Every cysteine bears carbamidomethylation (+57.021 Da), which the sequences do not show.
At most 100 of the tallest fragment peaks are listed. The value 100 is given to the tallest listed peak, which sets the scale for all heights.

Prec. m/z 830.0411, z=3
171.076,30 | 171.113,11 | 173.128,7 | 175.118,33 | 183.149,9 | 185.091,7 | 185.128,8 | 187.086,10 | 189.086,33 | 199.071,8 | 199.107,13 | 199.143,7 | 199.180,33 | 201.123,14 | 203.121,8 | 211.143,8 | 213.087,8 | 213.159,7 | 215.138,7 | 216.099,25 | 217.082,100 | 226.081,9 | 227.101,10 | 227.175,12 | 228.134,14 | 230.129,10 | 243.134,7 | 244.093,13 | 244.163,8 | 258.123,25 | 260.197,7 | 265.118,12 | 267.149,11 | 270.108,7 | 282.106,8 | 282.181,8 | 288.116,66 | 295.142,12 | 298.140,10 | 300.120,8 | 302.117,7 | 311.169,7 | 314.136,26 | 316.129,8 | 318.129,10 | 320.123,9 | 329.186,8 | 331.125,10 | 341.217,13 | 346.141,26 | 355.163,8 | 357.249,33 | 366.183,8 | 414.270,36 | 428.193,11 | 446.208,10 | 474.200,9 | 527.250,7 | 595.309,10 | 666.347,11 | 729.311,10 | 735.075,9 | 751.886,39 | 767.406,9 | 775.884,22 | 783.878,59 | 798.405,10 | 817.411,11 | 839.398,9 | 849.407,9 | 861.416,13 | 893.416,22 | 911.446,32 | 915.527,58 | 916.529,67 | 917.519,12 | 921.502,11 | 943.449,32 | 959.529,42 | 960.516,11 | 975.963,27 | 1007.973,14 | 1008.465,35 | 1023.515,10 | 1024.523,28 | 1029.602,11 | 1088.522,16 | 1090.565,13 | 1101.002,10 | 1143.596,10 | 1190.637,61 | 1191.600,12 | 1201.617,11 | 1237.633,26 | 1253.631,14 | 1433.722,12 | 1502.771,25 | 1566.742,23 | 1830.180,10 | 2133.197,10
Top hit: TDAWETSM[Oxidation]PTDFMGPYREPLK - leaning; or TDAWETSMPTDFM[Oxidation]GPYREPLK - doubtful
Source protein: FAD-dependent oxidoreductase domain-containing protein 1 (PANT1444_LOCUS49, A0A7S0DV94); Position in protein: 419-439; Precursor neutral mass: 2487.101 Da
Annotated peaks (best match): 217.082 b2, 288.116 b3, 959.529 y8, 189.086 a2, 357.249 y3, 911.446 y16-CH4SO++, 943.449 y16++, 975.963 y17-CH4SO++, 1237.633 y10, 314.136 internal-PTD, 346.141 internal-M[Oxidation]PT, 775.884 y13++, 1007.973 y17++, 1090.565 y9, 318.129 internal-ETS, 1101.002 y18++, 849.407 y14++, 474.200 b4, 300.120 internal-ETS-H2O, 199.071 b2-H2O, 260.197 y2, 270.108 b3-H2O

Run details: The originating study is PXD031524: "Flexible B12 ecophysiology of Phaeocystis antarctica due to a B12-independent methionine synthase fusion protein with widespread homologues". Origin (species): Phaeocystis antarctica. Digestion enzyme: trypsin. The mass spectrometer was Q Exactive.